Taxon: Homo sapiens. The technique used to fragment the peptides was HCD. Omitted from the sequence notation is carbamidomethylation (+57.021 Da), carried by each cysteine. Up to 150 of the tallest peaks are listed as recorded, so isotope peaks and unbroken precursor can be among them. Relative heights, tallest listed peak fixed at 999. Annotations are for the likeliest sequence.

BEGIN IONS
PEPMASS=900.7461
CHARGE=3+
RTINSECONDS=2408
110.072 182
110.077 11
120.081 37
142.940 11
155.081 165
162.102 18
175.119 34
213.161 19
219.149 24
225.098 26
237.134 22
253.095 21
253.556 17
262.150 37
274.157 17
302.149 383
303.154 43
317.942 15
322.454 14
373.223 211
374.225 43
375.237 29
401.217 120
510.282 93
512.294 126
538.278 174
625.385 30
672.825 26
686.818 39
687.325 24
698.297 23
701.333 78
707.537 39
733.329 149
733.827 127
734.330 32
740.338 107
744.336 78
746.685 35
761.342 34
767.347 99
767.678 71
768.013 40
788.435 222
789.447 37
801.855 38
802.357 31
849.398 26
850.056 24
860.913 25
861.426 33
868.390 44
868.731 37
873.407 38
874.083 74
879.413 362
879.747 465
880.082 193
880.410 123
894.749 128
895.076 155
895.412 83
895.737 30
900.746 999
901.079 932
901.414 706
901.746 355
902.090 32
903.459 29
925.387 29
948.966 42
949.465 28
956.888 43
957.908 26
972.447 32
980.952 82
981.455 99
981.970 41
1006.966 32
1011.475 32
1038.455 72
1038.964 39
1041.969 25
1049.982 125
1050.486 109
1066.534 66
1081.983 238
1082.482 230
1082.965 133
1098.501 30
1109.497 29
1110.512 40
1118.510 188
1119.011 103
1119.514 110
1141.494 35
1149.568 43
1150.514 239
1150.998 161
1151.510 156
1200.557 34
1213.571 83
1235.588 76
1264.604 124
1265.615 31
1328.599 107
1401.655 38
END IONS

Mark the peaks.
175.119 is y1 +R | 262.150 is y2 +S | 375.237 is y3 +L | 512.294 is y4 +H | 625.385 is y5 +L | 788.435 is y6 +Y | 903.459 is y7 +D | 1066.534 is y8 +Y | 1213.571 is y9 +M(+15.99) | 1328.599 is y10 +D | 733.329 is y11++ +H | 801.855 is y12++ +H | 980.952 is y16++ | 1038.455 is y17++ +D | 1081.983 is y18++ +S | 1150.514 is y19++ +H | 868.390 is y22+++ +GFV | 155.081 is b2 +PG | 302.149 is b3 +F | 401.217 is b4 +V | 538.278 is b5 +H | 740.338 is b7 +SD | 1011.475 is b10 +GTI | 1098.501 is b11 +S | 1235.588 is b12 +H | 686.818 is b13++ +H | 744.336 is b14++ +D | 956.888 is b17++ +M(+15.99)YD | 1149.568 is y9-CH4SO | 1401.655 is y11-CH4SO | 701.333 is y11-CH4SO++ | 972.447 is y16-NH3++ | 1049.982 is y18-CH4SO++ | 1118.510 is y19-CH4SO++ | 1141.494 is y19-H2O++ | 274.157 is a3 | 373.223 is a4 | 510.282 is a5 | 879.413 is p-CH4SO+++ | 894.749 is p-H2O+++ | 900.746 is p+++ | 225.098 is int HS | 237.134 is int VH | 253.095 is int HD | 110.072 is immonium H | 120.081 is immonium F | 303.154 is b3 13C | 374.225 is a4 13C | 687.325 is b13++ 13C | 733.827 is y11++ 13C | 734.330 is y11++ 13C2 | 802.357 is y12++ 13C | 868.731 is y22+++ 13C | 879.747 is p-CH4SO+++ 13C | 880.082 is p-CH4SO+++ 13C2 | 880.410 is p-CH4SO+++ 13C3 | 895.076 is p-H2O+++ 13C | 895.412 is p-H2O+++ 13C2 | 901.079 is p+++ 13C | 901.414 is p+++ 13C2 | 901.746 is p+++ 13C3 | 981.455 is y16++ 13C | 1038.964 is y17++ 13C | 1050.486 is y18-CH4SO++ 13C | 1082.482 is y18++ 13C | 1119.011 is y19-CH4SO++ 13C | 1119.514 is y19-CH4SO++ 13C2

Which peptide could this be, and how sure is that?
#1 PGFVHSDGTISHHDM(+15.99)YDYLHLSR - 99%